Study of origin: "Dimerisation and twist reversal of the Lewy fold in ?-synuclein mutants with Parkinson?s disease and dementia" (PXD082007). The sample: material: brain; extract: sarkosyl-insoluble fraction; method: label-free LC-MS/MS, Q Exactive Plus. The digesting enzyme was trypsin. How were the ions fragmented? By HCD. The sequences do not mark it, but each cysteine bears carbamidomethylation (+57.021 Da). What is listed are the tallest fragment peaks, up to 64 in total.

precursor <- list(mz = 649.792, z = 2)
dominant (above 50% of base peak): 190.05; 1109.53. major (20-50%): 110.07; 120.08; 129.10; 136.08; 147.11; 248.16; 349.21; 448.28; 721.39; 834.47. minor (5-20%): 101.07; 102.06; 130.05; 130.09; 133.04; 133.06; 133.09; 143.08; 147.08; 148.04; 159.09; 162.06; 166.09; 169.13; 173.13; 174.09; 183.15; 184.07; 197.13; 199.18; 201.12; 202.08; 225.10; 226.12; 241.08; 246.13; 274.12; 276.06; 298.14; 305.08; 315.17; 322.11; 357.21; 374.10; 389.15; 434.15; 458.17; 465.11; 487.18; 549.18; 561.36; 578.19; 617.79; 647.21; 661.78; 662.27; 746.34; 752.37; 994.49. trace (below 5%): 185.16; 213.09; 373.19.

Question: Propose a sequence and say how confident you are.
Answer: [Acetyl]-M[Oxidation]DCLCIVTTK
Est. probability: 0.99

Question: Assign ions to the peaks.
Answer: 129.10 -> y1-H2O, 130.09 -> y1-NH3, 133.04 -> imm. C(cam), 147.11 -> y1, 162.06 -> a1, 173.13 -> int(VT-CO), 190.05 -> b1, 201.12 -> int(VT), 241.08 -> b2-CH4SO, 246.13 -> int(CL-CO), 248.16 -> y2, 274.12 -> int(CL), 276.06 -> int(DC), 305.08 -> b2, 349.21 -> y3, 373.19 -> int(CIV), 389.15 -> int(DCL), 434.15 -> int(CLC), 448.28 -> y4, 465.11 -> b3, 549.18 -> int(DCLC), 561.36 -> y5, 578.19 -> b4, 617.79 -> p-CH4SO^2, 721.39 -> y6, 834.47 -> y7, 1109.53 -> y9

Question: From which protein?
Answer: Disks large homolog 4 (DLG4, P78352), residues 1 to 10.

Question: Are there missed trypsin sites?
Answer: None.